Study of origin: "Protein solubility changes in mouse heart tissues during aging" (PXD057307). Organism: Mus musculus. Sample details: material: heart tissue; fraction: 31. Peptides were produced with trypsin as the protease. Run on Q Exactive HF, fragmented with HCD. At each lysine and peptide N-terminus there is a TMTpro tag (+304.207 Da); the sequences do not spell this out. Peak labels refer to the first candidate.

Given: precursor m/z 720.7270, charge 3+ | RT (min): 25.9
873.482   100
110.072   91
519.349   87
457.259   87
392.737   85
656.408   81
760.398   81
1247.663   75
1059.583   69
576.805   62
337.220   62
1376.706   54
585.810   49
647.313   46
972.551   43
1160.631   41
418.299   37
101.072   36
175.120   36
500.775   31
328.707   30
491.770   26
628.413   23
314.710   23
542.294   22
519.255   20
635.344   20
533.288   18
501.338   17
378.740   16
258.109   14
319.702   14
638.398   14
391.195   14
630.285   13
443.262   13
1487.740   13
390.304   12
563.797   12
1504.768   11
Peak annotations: immonium Q = 101.072 | immonium H = 110.072 | y1 = 175.120 | internal-QE = 258.109 | b3-18(2+) = 319.702 | b3(2+) = 328.707 | a1 = 390.304 | y3 = 391.195 | b4(2+) = 392.737 | b1 = 418.299 | b5(2+) = 457.259 | b6-18(2+) = 491.770 | b6(2+) = 500.775 | b2-18 = 501.338 | y4 = 519.255 | b2 = 519.349 | b7-18(2+) = 542.294 | b8-18(2+) = 585.810 | a3 = 628.413 | y5-17 = 630.285 | b9-18(2+) = 635.344 | b3-18 = 638.398 | y5 = 647.313 | b3 = 656.408 | y6 = 760.398 | y7 = 873.482 | y8 = 972.551 | y9 = 1059.583 | y10 = 1160.631 | y11 = 1247.663 | y12 = 1376.706 | y13-17 = 1487.740 | y13 = 1504.768
Putative peptide: ITHQESTSVLLQQSER
Conf.: 99%
Lower-ranked matches: none
Chemical formula: C85[13C]7H155N25[15N]2O32; Precursor error: +3.9 ppm; Share of listed intensity explained: 87%; Cleavages seen: 14 of 15; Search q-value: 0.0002; Protein match: Desmoglein-2 (Dsg2, O55111); Location: 551-566; Species: Mus musculus; Neutral mass: 2159.159 Da; Order not shown by the fragments: S14-E15